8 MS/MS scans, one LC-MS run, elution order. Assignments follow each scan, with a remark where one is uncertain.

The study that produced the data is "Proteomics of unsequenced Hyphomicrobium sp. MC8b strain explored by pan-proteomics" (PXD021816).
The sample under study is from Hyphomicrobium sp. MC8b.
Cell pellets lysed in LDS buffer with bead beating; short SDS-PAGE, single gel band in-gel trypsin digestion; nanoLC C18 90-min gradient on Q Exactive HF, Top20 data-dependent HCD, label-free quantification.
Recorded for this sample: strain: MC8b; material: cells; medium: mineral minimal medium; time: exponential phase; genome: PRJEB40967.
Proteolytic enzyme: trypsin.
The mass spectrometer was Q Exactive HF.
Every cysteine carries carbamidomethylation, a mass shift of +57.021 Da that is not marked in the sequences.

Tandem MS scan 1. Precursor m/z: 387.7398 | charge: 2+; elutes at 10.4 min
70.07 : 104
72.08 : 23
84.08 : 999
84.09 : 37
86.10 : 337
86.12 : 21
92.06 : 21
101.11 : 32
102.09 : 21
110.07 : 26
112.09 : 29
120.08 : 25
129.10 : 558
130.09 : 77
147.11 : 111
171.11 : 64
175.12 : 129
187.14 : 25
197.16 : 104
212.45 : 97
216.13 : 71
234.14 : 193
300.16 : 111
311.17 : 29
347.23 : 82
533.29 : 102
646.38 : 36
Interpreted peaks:
  147.11 y1 +K
  234.14 y2 +S
  347.23 y3 +L
  646.38 y6 +DAL
  129.10 y1-H2O
  130.09 y1-NH3
  101.11 a1
  216.13 a2
  300.16 int(DAL)
  84.08 immonium K-NH3
  86.10 immonium L/I
Likeliest peptide: KDALLSK
Confidence: 75%
Other candidates: anything else (prob. 25%)
Neutral mass: 773.465 Da

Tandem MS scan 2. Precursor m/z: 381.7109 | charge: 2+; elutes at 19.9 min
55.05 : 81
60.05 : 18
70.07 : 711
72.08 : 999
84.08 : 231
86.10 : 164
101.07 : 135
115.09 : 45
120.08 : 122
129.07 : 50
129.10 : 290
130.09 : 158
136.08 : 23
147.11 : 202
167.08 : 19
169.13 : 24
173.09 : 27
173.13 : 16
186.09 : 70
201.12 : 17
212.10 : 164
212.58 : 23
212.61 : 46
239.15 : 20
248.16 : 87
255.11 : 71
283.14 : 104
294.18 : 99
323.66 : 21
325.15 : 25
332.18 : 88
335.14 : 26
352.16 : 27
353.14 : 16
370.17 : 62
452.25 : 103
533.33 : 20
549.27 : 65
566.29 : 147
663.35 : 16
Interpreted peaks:
  147.11 y1 +K
  294.18 y2 +F
  452.25 y4 +AS
  566.29 y5 +N
  663.35 y6 +P
  332.18 y6++
  129.10 y1-H2O
  130.09 y1-NH3
  549.27 y5-NH3
  323.66 y6-NH3++
  169.13 a2
  186.09 int(NA)
  212.10 int(PN)
  283.14 int(PNA)
  370.17 int(PNAS)
  60.05 immonium S
  70.07 immonium P
  72.08 immonium V
  84.08 immonium K-NH3
  120.08 immonium F
Likeliest peptide: VPNASFK
Confidence: 85%
Other candidates: anything else (prob. 15%)
Elemental formula: C35H55N9O10
Theoretical neutral mass: 761.4072 Da
Error: +0.1 ppm
Neutral mass: 761.407 Da

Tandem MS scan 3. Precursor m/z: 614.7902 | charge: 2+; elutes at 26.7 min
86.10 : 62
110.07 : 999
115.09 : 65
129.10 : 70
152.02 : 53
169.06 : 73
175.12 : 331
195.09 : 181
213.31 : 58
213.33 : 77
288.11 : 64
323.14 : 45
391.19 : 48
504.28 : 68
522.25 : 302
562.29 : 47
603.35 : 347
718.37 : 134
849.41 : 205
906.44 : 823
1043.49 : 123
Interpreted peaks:
  175.12 y1 +R
  849.41 y7
  906.44 y8 +G
  1043.49 y9 +H
  522.25 y9++
  323.14 b3 +NAH
  169.06 b2-NH3
  195.09 int(HG)
  86.10 immonium L/I
  110.07 immonium H
Likeliest peptide: NAHGM[Oxidation]DVLAER
Confidence: 80%
Other candidates: anything else (prob. 20%)
Neutral mass: 1227.566 Da

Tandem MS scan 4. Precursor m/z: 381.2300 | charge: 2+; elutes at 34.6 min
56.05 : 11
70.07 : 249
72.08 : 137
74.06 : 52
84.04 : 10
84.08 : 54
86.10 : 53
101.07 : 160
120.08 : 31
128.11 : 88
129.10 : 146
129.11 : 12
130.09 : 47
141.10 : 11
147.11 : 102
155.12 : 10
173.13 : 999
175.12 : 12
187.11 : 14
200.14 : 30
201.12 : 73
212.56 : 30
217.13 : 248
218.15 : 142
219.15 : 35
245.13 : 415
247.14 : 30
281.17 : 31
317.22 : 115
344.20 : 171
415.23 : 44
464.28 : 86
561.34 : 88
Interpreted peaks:
  147.11 y1 +K
  218.15 y2 +A
  317.22 y3 +V
  464.28 y4 +F
  561.34 y5 +P
  281.17 y5++
  201.12 b2 +TV
  129.10 y1-H2O
  130.09 y1-NH3
  200.14 y2-H2O
  74.06 a1
  173.13 a2
  217.13 int(PF-CO)
  219.15 int(FV-CO)
  245.13 int(PF)
  247.14 int(FV)
  344.20 int(VPF)
  415.23 int(PFVA)
  70.07 immonium P
  72.08 immonium V
  84.08 immonium K-NH3
  120.08 immonium F
Likeliest peptide: TVPFVAK
Confidence: 85%
Other candidates: anything else (prob. 15%)
Elemental formula: C37H60N8O9
Theoretical neutral mass: 760.4483 Da
Error: -3.8 ppm
Neutral mass: 760.445 Da

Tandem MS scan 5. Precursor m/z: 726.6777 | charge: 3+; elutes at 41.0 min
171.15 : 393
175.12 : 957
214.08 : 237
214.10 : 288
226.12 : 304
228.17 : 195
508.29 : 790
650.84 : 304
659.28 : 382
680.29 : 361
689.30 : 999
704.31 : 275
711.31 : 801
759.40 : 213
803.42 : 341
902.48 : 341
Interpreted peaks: no assignments
Likeliest peptide: unknown
Neutral mass: 2177.011 Da

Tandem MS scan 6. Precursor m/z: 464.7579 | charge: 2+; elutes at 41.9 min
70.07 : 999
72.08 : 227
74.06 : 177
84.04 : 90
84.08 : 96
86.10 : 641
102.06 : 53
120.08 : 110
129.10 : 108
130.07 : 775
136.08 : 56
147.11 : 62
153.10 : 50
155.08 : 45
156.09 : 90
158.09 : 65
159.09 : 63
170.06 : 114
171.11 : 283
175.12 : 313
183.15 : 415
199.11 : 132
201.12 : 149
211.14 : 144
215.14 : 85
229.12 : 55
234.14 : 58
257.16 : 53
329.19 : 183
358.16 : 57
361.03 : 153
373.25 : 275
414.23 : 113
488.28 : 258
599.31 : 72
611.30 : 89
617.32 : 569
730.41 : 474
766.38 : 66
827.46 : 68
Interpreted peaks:
  175.12 y1 +R
  730.41 y5
  827.46 y6 +P
  414.23 y6++
  199.11 b2 +TP
  158.09 y1-NH3
  74.06 a1
  171.11 a2
  70.07 immonium P
  84.04 immonium E-H2O
  102.06 immonium E
Likeliest peptide: TPRERNR
Confidence: 35%
Other candidates: anything else (prob. 65%)
Neutral mass: 927.501 Da

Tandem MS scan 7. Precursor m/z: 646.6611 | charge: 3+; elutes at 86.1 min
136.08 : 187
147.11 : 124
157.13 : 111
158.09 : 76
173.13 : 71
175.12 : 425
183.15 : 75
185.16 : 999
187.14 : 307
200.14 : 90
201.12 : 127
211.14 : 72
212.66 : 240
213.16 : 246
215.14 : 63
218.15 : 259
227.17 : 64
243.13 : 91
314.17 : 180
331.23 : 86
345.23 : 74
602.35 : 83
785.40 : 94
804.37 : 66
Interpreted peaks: no assignments
Likeliest peptide: none found
Neutral mass: 1936.961 Da

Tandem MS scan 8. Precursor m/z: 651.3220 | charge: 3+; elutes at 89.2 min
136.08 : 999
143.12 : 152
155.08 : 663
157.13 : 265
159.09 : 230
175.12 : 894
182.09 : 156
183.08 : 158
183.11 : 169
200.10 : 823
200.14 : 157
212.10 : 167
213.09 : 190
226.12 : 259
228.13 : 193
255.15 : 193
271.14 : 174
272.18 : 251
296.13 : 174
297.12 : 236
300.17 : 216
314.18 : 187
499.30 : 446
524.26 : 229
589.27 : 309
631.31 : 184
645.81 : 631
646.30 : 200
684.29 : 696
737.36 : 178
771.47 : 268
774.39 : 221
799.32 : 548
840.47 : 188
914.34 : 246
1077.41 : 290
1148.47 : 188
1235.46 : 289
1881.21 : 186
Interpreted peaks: no assignments
Likeliest peptide: no confident match
Neutral mass: 1950.944 Da